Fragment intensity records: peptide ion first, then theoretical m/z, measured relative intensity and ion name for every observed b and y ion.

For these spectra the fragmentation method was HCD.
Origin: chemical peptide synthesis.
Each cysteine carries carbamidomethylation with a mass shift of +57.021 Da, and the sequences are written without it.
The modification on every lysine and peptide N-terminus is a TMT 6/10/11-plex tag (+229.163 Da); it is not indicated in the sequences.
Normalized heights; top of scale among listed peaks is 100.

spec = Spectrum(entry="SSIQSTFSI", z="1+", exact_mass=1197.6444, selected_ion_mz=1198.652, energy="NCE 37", peakList=[(404.23, 100, "b2"), (645.38, 78, "b4"), (517.32, 59, "b3"), (317.20, 43, "b1"), (732.41, 34, "b5"), (833.46, 24, "b6"), (980.53, 9, "b7")])

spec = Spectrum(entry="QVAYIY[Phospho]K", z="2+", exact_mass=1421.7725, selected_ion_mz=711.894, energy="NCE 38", peakList=[(358.23, 100, "b1"), (528.33, 56, "b3"), (457.30, 53, "b2"), (691.40, 36, "b4"), (619.31, 29, "y2"), (376.28, 28, "y1"), (895.45, 23, "y4"), (966.49, 23, "y5"), (732.39, 22, "y3"), (804.48, 18, "b5"), (1065.56, 17, "y6"), (1047.51, 4, "b6")])

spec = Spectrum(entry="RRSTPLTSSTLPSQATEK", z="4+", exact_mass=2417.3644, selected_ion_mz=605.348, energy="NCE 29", peakList=[(715.42, 100, "b11++"), (606.37, 42, "y3"), (677.40, 28, "y4"), (505.32, 27, "y2"), (658.88, 25, "b10++"), (376.28, 23, "y1"), (807.46, 17, "b13++"), (871.49, 15, "b14++"), (495.28, 9, "y7++"), (605.01, 6, "b15+++"), (907.01, 6, "b15++"), (303.69, 5, "y3++"), (892.49, 5, "y6"), (538.64, 4, "b13+++"), (805.46, 4, "y5"), (477.28, 3, "b11+++"), (581.33, 3, "b14+++"), (608.35, 3, "b9++"), (244.16, 2, "b4+++"), (439.59, 2, "b10+++"), (509.63, 2, "b12+++"), (989.55, 2, "y7"), (403.23, 1, "y5++"), (638.69, 1, "b16+++")])

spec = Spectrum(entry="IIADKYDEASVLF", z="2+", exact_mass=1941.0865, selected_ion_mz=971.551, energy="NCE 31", peakList=[(832.47, 100, "b11++"), (782.93, 86, "b10++"), (889.01, 80, "b12++"), (639.38, 53, "b7++"), (739.42, 31, "b9++"), (703.90, 21, "b8++"), (642.40, 17, "b4"), (343.25, 14, "b1"), (456.34, 8, "b2"), (1300.70, 6, "y9"), (279.17, 5, "y2"), (527.38, 4, "b3"), (581.87, 3, "b6++"), (1599.85, 3, "y12"), (1277.75, 2, "b7"), (1406.79, 2, "b8"), (1486.76, 2, "y11"), (999.66, 1, "b5"), (1415.73, 1, "y10"), (1477.83, 1, "b9"), (1564.86, 1, "b10")])

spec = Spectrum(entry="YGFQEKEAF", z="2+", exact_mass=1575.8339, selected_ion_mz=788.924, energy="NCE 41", peakList=[(450.26, 100, "b2"), (725.38, 96, "b4"), (597.32, 93, "b3"), (393.23, 89, "b1"), (854.42, 87, "b5"), (723.42, 72, "y4"), (1184.61, 60, "y8"), (670.87, 45, "b7++"), (852.47, 36, "y5"), (606.34, 27, "b6++"), (980.53, 22, "y6"), (706.38, 11, "b8++"), (1127.59, 9, "y7"), (166.09, 5, "y1")])

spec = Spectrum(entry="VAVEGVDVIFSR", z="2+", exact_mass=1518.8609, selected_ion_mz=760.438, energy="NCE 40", peakList=[(621.37, 100, "y5"), (899.50, 80, "b7"), (329.24, 66, "b1"), (400.28, 62, "b2"), (1191.64, 46, "y11"), (175.12, 39, "y1"), (499.34, 38, "b3"), (892.49, 31, "y8"), (628.39, 29, "b4"), (685.41, 25, "b5"), (998.57, 24, "b8"), (1021.53, 18, "y9"), (1120.60, 18, "y10"), (522.30, 13, "y4"), (1111.66, 12, "b9"), (784.48, 11, "b6"), (262.15, 10, "y2"), (409.22, 10, "y3"), (736.40, 8, "y6")])

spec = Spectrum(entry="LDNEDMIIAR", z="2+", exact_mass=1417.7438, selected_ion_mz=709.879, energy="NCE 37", peakList=[(816.39, 100, "b5"), (603.36, 76, "y5"), (947.43, 74, "b6"), (175.12, 68, "y1"), (961.48, 44, "y8"), (458.28, 40, "b2"), (1060.52, 40, "b7"), (1076.50, 26, "y9"), (343.25, 22, "b1"), (718.39, 18, "y6"), (1173.60, 10, "b8"), (246.16, 9, "y2"), (359.24, 8, "y3"), (572.32, 7, "b3"), (472.32, 6, "y4"), (847.43, 6, "y7")])

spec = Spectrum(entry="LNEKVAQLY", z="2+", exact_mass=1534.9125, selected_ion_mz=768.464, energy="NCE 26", peakList=[(677.93, 100, "b8++"), (621.38, 75, "b7++"), (557.36, 20, "b6++"), (521.84, 16, "b5++"), (1193.67, 11, "y8"), (950.59, 7, "y6"), (343.25, 6, "b1"), (586.34, 6, "b3"), (1113.70, 6, "b6"), (472.30, 3, "b4++"), (1042.67, 3, "b5"), (295.17, 2, "y2"), (423.22, 2, "y3"), (457.30, 2, "b2"), (943.60, 2, "b4"), (1079.63, 2, "y7"), (182.08, 1, "y1")])

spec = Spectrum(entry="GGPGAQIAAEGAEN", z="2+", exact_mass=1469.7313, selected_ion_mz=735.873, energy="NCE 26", peakList=[(881.50, 100, "b8"), (810.47, 86, "b7"), (952.54, 76, "b9"), (697.38, 63, "b6"), (1081.58, 63, "b10"), (262.10, 57, "y2"), (390.16, 43, "y4"), (519.20, 43, "y5"), (1209.64, 39, "b12"), (590.24, 35, "y6"), (569.32, 24, "b5"), (1138.61, 20, "b11"), (133.06, 18, "y1"), (661.28, 18, "y7"), (333.14, 16, "y3"), (344.21, 8, "b2"), (287.19, 4, "b1"), (498.29, 4, "b4"), (774.36, 4, "y8"), (1338.69, 2, "b13")])

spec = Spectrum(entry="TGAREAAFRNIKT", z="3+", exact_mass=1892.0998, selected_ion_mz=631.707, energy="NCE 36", peakList=[(575.35, 100, "y8++"), (595.34, 55, "b9++"), (704.45, 55, "y4"), (477.32, 43, "y2"), (590.41, 36, "y3"), (652.36, 24, "b10++"), (331.22, 21, "b1"), (639.87, 21, "y9++"), (744.42, 21, "b5"), (615.38, 17, "b4"), (781.95, 17, "y12++"), (308.19, 10, "b4++"), (459.28, 10, "b3"), (504.31, 10, "y6++"), (517.29, 10, "b8++"), (539.83, 10, "y7++"), (708.90, 10, "b11++"), (815.46, 10, "b6"), (372.71, 7, "b5++"), (388.24, 7, "b2"), (443.75, 7, "b7++"), (717.92, 7, "y10++"), (753.44, 7, "y11++"), (886.49, 7, "b7"), (408.23, 5, "b6++"), (430.78, 5, "y5++"), (1278.74, 5, "y9")])

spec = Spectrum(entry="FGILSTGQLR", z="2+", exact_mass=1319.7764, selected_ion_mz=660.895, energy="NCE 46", peakList=[(547.34, 100, "b3"), (175.12, 84, "y1"), (434.26, 78, "b2"), (660.43, 44, "b4"), (377.24, 32, "b1"), (747.46, 22, "b5"), (944.55, 15, "y9"), (473.28, 13, "y4"), (774.45, 11, "y7"), (288.20, 10, "y2"), (661.36, 10, "y6"), (574.33, 8, "y5"), (887.53, 8, "y8"), (905.53, 8, "b7"), (848.51, 6, "b6"), (1033.59, 3, "b8")])

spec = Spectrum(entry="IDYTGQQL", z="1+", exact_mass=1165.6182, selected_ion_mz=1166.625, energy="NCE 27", peakList=[(458.28, 100, "b2"), (907.47, 69, "b6"), (1035.53, 69, "b7"), (722.39, 60, "b4"), (621.34, 50, "b3"), (343.25, 37, "b1"), (779.41, 29, "b5"), (824.38, 5, "y7"), (260.16, 4, "y2"), (546.29, 4, "y5"), (709.35, 3, "y6"), (388.22, 1, "y3"), (445.24, 1, "y4")])